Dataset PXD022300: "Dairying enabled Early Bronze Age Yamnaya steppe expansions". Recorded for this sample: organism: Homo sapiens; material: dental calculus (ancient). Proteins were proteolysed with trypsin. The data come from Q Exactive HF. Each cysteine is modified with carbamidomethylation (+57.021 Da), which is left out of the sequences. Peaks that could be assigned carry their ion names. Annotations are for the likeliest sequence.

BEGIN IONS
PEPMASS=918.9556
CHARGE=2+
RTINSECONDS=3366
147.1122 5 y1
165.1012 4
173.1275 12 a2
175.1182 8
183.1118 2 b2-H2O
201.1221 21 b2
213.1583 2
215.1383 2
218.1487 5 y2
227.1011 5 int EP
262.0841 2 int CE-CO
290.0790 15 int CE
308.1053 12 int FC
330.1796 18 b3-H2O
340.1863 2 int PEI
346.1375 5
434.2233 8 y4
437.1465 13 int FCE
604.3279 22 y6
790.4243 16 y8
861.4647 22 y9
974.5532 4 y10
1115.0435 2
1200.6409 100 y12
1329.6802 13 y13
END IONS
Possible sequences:
* VTFCEPEIASVGLSEAK	99%
PTMs: only the fixed ones
Error: -0.5 ppm
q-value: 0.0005
Precursor neutral mass: 1835.897 Da
Stretches of unproven order: V1-T2, F3-C4, P6-E7, S10-V11, G12-L13, S14-E15